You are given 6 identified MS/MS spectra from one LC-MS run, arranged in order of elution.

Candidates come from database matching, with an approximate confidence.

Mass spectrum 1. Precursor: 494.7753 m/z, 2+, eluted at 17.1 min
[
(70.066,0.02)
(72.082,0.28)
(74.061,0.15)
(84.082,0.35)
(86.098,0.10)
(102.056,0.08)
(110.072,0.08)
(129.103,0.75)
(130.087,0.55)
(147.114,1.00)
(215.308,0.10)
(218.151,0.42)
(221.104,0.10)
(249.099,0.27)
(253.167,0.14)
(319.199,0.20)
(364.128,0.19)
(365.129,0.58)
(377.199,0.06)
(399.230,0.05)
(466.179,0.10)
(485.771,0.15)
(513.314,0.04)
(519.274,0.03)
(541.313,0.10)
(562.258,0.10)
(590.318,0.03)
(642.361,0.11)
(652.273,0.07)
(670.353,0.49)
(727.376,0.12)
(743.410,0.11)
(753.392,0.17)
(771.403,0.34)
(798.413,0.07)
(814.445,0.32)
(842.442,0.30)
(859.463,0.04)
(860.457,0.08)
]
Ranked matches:
- LREAAETAK	99%
Explained peaks: [(147.11, "y1"), (129.10, "y1-18"), (130.09, "y1-17"), (670.35, "b6"), (218.15, "y2"), (84.08, "imm. K-17"), (771.40, "b7"), (814.45, "a8"), (842.44, "b8"), (319.20, "y3"), (753.39, "b7-18"), (485.77, "precursor-18^2"), (74.06, "imm. T"), (253.17, "b2-17"), (743.41, "a7"), (642.36, "a6"), (541.31, "b5"), (86.10, "imm. L/I"), (102.06, "imm. E"), (377.20, "b7-18^2"), (513.31, "a5"), (519.27, "y5"), (590.32, "y6")]

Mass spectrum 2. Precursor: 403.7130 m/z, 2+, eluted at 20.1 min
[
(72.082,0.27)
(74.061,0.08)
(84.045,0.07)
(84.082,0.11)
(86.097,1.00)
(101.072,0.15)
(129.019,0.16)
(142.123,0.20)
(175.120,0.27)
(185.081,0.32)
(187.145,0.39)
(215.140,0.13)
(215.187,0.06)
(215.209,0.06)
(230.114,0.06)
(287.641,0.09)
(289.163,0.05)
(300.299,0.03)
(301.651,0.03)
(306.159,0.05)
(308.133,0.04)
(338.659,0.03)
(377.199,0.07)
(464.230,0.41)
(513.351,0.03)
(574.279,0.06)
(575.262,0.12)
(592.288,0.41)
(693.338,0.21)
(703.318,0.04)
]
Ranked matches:
- LTQSAMR	99%
Explained peaks: [(86.10, "imm. L/I"), (592.29, "y5"), (464.23, "y4"), (187.15, "a2"), (175.12, "y1"), (693.34, "y6"), (101.07, "imm. Q"), (215.14, "b2"), (575.26, "y5-17"), (287.64, "y5-18^2"), (74.06, "imm. T"), (377.20, "y3"), (84.05, "imm. Q-17"), (574.28, "y5-18"), (230.11, "int(TQ)"), (306.16, "y2"), (338.66, "y6-17^2")]

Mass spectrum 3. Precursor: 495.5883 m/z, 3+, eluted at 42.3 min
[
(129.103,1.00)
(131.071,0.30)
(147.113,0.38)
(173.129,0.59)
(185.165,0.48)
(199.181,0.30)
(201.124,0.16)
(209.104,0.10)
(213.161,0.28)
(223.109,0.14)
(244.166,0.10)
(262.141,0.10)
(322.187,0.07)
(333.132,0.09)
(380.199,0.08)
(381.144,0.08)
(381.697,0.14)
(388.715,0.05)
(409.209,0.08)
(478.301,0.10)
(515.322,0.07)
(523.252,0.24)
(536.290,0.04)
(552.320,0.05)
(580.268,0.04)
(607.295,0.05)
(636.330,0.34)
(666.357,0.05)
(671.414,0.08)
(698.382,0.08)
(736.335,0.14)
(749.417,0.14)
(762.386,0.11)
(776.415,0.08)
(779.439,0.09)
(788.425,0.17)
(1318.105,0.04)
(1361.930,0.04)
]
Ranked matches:
- AHLNNGEIINFDK	99%
Explained peaks: [(129.10, "y1-18"), (147.11, "y1"), (636.33, "y5"), (523.25, "y4"), (736.34, "b7"), (749.42, "y6"), (209.10, "b2"), (262.14, "y2"), (409.21, "y3"), (322.19, "b3"), (607.30, "b6")]

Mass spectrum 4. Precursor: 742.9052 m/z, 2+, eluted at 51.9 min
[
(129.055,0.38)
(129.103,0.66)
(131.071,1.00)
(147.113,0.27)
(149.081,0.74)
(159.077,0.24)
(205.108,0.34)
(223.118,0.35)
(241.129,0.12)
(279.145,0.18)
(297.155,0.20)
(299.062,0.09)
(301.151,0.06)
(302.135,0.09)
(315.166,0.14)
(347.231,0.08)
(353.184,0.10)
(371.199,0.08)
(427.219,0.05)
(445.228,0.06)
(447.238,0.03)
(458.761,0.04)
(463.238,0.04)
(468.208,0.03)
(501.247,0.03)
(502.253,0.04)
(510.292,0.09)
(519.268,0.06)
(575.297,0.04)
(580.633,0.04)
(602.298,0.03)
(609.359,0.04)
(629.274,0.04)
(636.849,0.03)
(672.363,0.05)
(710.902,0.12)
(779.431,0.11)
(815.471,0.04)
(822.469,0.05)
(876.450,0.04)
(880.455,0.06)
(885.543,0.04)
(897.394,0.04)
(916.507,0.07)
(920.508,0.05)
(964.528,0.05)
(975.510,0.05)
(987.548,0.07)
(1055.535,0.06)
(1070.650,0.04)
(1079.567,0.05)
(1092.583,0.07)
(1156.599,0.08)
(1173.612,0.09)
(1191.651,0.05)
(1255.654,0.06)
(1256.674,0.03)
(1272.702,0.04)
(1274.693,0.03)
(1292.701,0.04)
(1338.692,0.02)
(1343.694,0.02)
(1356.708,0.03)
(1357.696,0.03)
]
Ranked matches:
- KTVTAM(+15.99)DIVYSLK	90%
Explained peaks: [(129.10, "y1-18"), (147.11, "y1"), (710.90, "precursor-64^2"), (510.29, "y4"), (347.23, "y3"), (1156.60, "y10"), (519.27, "y9-18^2"), (1055.54, "y9"), (1255.65, "y11"), (975.51, "b9"), (920.51, "y8-64"), (876.45, "b8"), (609.36, "y5"), (1292.70, "y12-64"), (1356.71, "y12"), (1274.69, "b12-64"), (1338.69, "b12")]

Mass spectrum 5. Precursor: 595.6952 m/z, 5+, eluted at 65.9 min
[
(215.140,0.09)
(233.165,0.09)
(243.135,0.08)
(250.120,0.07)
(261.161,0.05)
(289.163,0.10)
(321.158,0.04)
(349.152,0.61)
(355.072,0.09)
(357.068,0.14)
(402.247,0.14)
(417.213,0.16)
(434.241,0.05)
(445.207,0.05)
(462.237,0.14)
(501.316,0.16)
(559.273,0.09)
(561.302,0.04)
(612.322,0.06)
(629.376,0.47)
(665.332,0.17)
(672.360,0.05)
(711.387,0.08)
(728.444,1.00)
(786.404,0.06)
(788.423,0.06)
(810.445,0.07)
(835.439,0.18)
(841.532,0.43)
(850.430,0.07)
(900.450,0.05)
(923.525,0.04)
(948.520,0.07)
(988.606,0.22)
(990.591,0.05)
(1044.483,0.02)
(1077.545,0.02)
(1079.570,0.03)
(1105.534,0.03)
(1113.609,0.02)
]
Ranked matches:
- SKDLDINNVNYEEEMEKIVVQEAHK	90%
Explained peaks: [(559.27, "b5"), (711.39, "y6"), (810.45, "y7"), (786.40, "b7"), (612.32, "y5"), (900.45, "b8"), (672.36, "b6"), (923.53, "y8")]
Probable co-eluting peptide: SNFIVQVLNR/2 at m/z 595.34, with y2 289.16, b3 349.15, y3 402.25, b4 462.24, y4 501.32, y5 629.38, y6 728.44, y7 841.53, y8 988.61

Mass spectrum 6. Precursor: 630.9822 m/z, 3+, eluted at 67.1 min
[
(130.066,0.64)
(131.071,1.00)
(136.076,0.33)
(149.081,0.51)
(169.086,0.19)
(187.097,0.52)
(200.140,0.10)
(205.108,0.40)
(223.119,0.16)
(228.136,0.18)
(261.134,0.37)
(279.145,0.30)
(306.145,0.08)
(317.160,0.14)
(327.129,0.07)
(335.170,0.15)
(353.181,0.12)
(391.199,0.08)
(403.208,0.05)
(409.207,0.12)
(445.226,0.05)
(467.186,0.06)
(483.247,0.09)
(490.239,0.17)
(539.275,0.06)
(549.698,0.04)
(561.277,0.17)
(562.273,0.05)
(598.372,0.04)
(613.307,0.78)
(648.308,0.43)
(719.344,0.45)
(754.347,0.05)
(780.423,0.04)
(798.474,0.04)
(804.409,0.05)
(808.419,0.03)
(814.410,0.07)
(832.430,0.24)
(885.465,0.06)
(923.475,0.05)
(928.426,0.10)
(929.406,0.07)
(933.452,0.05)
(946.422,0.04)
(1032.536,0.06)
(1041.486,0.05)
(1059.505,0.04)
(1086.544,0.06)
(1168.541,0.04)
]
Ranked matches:
- LNFSPNDASILASASNNR	99%
Explained peaks: [(719.34, "y7"), (648.31, "y6"), (832.43, "y8"), (228.14, "b2"), (490.24, "y4"), (561.28, "y5"), (200.14, "a2"), (928.43, "b9-18"), (814.41, "y8-18"), (327.13, "int(PND)"), (929.41, "b9-17"), (1086.54, "y11-17"), (1032.54, "y10"), (403.21, "y3"), (1041.49, "b10-18"), (1059.51, "b10"), (946.42, "b9")]

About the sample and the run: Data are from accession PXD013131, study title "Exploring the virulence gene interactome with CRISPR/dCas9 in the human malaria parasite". Sample from Plasmodium falciparum 3D7. Formaldehyde cross-linked ring-stage parasites, nuclear chromatin sonicated, anti-HA immunoprecipitation of dCas9-3HA, on-bead trypsin/LysC digestion, C18 StageTip desalting; nanoLC-MS/MS data-dependent label-free on Q Exactive HF-X. Proteolysis: trypsin. Fragmentation: HCD; instrument: Q Exactive HF-X.